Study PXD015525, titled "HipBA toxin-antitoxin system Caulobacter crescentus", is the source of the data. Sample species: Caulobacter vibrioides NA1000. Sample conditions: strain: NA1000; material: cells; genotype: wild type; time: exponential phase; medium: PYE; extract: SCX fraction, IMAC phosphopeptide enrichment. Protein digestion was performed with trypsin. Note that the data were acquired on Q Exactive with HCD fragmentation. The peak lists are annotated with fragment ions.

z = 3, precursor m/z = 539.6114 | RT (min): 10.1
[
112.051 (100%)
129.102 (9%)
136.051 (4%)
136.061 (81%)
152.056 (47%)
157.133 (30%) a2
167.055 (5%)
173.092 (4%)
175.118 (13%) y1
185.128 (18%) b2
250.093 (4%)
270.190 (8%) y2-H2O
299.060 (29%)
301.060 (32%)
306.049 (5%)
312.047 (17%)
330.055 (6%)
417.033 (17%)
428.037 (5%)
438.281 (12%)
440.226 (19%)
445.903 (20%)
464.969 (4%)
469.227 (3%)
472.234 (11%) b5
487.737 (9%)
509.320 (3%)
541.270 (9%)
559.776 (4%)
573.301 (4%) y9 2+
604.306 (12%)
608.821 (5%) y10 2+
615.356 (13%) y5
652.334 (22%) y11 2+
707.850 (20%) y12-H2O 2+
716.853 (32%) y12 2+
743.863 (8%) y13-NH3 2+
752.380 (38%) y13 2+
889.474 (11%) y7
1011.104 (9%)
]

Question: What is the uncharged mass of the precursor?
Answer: The m/z less the proton mass (1.00728), all multiplied by 3, is 1615.812 Da.

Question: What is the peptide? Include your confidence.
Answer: LAESAQQHHQAQLR (confident, 99%)

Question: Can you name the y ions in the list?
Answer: y1, y5, y7, y9, y10, y11, y12 and y13.

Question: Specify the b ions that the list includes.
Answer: b2 and b5.

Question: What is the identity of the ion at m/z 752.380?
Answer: m/z 752.380, ion y13 2+, the last 13 residues (AESAQQHHQAQLR), charge 2+.